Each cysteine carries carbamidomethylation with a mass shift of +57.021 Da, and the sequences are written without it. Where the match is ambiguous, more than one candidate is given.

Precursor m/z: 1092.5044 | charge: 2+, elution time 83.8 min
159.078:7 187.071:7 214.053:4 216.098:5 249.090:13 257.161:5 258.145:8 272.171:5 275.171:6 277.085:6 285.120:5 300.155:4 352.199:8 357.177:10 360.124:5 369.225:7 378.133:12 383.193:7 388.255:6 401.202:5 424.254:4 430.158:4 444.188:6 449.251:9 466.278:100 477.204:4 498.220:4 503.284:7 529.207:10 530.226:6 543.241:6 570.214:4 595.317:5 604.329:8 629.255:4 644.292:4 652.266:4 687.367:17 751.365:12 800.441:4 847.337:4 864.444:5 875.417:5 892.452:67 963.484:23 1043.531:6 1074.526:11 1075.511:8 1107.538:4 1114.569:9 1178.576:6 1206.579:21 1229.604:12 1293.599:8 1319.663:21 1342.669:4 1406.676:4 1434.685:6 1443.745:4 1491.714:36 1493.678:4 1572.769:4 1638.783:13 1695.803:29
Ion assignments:
* 275.171 = y2
* 388.255 = y3
* 503.284 = y4
* 604.329 = y5
* 751.365 = y6
* 864.444 = y7
* 1107.538 = y9
* 1178.576 = y10
* 1293.599 = y11
* 1406.676 = y12
* 187.071 = b2
* 300.155 = b3
* 401.202 = b4
* 257.161 = y2-H2O
* 258.145 = y2-NH3
* 687.367 = y6-CH4SO
* 1043.531 = y9-CH4SO
* 1114.569 = y10-CH4SO
* 1229.604 = y11-CH4SO
* 1572.769 = y14-CH4SO
* 383.193 = b4-H2O
* 530.226 = b5-H2O
* 159.078 = a2
Best match: DAITM(ox)ETLDADQIM(ox)TDIQK
Estimated confidence: 0.99
Next best: none
Elemental formula: C89H150N22O37S2; Calculated mass: 2182.9974 Da; Matched intensity: 24%; Bond coverage: 13 of 18; Protein match: Amine oxidase domain-containing protein (g.28406, A0A1B6GBZ3); Residues whose order the peaks leave open: D1-A2, M5-T7, D11-Q12, Q18-K19

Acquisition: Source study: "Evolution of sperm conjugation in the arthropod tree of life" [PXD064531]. Experimental condition: organism: Cuerna striata; material: spermatostyles (pooled from several males); extract: SDS-PAGE gel slice, in-gel tryptic digest; fraction: gel slice 2. Proteins were cut into peptides with trypsin. Source instrument: Orbitrap Fusion Lumos.